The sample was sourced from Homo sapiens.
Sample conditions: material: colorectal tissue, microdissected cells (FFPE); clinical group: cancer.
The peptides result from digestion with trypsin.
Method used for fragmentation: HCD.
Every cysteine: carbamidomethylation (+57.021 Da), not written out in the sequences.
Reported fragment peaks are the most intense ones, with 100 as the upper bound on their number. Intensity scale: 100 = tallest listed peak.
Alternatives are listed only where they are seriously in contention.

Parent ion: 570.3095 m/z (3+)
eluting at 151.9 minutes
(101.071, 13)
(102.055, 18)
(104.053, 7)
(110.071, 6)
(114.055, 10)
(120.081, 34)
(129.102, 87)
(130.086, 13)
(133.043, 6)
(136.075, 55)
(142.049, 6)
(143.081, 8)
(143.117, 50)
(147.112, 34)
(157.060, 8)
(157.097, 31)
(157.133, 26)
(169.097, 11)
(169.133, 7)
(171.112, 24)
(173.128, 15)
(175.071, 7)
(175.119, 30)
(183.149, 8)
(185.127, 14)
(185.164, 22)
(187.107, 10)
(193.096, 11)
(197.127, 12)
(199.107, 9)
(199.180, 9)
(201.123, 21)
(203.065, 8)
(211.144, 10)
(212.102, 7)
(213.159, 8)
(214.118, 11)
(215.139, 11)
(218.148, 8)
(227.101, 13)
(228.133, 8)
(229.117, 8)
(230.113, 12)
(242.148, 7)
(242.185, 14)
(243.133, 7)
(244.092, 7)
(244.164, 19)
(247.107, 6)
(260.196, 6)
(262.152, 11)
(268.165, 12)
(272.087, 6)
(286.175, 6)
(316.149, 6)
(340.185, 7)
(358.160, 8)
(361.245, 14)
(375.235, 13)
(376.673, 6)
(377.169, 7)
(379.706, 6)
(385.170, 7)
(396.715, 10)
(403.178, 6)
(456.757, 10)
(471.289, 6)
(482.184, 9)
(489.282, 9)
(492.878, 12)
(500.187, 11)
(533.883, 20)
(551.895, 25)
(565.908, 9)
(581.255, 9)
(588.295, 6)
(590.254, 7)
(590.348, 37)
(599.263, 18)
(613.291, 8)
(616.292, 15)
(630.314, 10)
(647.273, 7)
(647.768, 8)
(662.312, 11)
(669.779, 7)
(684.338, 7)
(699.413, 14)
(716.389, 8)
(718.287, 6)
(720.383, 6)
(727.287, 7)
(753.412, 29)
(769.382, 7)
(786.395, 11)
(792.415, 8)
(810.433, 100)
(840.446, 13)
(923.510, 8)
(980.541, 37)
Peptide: VNN[Deamidated]SSLIGLGYTQTLK, probability 85%; VN[Deamidated]NSSLIGLGYTQTLK, probability 15%
The peaks do not settle the modification site.
Modifications: deamidation on N3
Formula: C75H125N19O26
Matched intensity: 38%
Cleavages seen: 10 of 15
Protein match: Non-selective voltage-gated ion channel VDAC1 (VDAC1, P21796)
Residues: 237-252
Observed mass: 1707.907 Da
Order not fixed by the main ion series: V1-N2, N3-L6, T12-Q13
Annotation (top candidate): 101.07: Q immonium, 129.10: y1-H2O, 130.09: y1-NH3, 136.08: Y immonium, 147.11: y1, 214.12: b2, 228.13: int(GLG), 242.19: y2-H2O, 260.20: y2, 361.25: y3, 396.72: y7-H2O(2+), 403.18: int(N[Deamidated]SSL), 471.29: y4-H2O, 588.30: a6, 590.35: y5, 599.26: b6-NH3, 616.29: b6, 753.41: y6, 786.40: b8, 792.42: y7-H2O, 810.43: y7, 923.51: y8, 980.54: y9